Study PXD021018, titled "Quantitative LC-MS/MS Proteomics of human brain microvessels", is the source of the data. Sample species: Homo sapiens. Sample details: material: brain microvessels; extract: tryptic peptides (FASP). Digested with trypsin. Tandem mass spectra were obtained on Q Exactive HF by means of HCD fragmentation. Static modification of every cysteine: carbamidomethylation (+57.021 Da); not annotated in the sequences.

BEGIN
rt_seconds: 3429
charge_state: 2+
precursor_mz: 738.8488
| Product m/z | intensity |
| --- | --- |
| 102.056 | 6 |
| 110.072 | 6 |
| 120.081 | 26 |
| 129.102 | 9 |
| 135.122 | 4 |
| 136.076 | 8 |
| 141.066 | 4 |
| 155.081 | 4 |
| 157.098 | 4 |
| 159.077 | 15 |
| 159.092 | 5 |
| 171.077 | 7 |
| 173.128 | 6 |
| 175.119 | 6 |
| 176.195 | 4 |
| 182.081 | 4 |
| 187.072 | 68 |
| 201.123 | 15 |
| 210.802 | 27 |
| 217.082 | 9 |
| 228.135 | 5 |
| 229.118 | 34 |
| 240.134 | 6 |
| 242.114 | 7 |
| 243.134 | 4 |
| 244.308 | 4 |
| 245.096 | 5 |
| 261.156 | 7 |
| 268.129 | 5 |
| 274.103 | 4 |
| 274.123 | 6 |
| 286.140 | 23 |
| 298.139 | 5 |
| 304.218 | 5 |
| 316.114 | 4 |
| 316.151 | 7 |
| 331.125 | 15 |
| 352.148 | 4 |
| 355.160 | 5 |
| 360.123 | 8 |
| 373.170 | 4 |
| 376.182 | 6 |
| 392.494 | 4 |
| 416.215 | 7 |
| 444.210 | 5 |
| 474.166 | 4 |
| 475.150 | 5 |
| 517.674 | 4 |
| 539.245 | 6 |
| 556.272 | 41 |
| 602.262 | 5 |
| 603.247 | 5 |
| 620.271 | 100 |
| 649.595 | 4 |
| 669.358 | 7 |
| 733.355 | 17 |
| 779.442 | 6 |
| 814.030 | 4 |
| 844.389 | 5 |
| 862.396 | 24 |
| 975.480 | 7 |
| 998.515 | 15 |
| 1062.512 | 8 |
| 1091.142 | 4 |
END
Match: GEVESIELPM[Oxidation]DNK
Confidence in the match: 0.60
Could also be: GEVESIELP[Oxidation]MDNK (prob. 0.40)
The peaks do not settle the modification site.
From protein: Heterogeneous nuclear ribonucleoprotein D0 (HNRNPD, Q14103) | Taxon: Homo sapiens | Neutral mass: 1475.683 Da
Fragment ions (first sequence):
261.156	y2
376.182	y3
620.271	y5
733.355	y6
862.396	y7
975.480	y8
1062.512	y9
187.072	b2
286.140	b3
129.102	y1-H2O
556.272	y5-CH4SO
602.262	y5-H2O
603.247	y5-NH3
669.358	y6-CH4SO
844.389	y7-H2O
998.515	y9-CH4SO
268.129	b3-H2O
159.077	a2
173.128	internal-SI-CO
201.123	internal-SI
217.082	internal-ES
229.118	internal-EV
243.134	internal-IE
245.096	internal-PM[Oxidation]
298.139	internal-VES-H2O
316.151	internal-VES
360.123	internal-PM[Oxidation]D
474.166	internal-PM[Oxidation]DN
102.056	imm(E)